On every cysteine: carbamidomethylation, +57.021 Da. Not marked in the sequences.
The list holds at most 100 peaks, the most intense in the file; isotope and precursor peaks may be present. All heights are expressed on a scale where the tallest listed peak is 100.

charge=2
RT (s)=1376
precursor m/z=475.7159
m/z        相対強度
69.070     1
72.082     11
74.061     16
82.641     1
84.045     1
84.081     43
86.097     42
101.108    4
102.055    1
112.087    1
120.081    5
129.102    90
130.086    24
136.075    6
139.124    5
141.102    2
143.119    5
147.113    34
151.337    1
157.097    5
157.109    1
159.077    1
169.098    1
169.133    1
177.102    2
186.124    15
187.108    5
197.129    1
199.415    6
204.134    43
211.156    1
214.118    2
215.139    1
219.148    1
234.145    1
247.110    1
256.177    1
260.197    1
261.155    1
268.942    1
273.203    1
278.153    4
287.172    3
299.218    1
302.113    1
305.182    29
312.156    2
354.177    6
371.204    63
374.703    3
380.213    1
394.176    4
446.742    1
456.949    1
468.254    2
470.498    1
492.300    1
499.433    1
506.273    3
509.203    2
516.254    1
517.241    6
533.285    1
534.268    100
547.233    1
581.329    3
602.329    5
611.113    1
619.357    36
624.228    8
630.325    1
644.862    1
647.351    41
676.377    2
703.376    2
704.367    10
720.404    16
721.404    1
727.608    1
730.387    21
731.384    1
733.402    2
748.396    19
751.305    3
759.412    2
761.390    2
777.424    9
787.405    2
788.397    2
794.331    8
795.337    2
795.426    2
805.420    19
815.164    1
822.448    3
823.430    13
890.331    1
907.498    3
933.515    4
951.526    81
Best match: GVGIDDCSK
Estimated confidence: almost certain
Modified residues: only the fixed ones | Elemental formula: C37H63N11O16S | Intensity explained: 31% | Bonds covered: 7 of 8 | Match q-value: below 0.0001 | Observed mass: 949.417 Da | Residues whose order the peaks leave open: G1-V2
Explained peaks: 147.113: y1; 234.145: y2; 394.176: y3; 509.203: y4; 624.228: y5; 794.331: y7; 157.097: b2; 214.118: b3; 130.086: y1-NH3; 129.102: a2; 186.124: a3; 72.082: immonium V; 84.081: immonium K-NH3; 86.097: immonium L/I; 101.108: immonium K; 795.337: y7+i
Apparently also in the isolation window: RVDYITGK, 2+, precursor 476.27. Ions: 204.134: y2; 256.177: b2; 305.182: y3; 371.204: b3; 534.268: b4; 581.329: y5; 647.351: b5; 748.396: b6; 795.426: y7; 805.420: b7

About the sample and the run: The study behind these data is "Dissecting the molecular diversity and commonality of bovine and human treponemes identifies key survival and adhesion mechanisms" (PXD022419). Sample conditions: organism: Treponema phagedenis; material: cell pellet. The protein sample was treated with trypsin for digestion. Spectrometer: Q Exactive.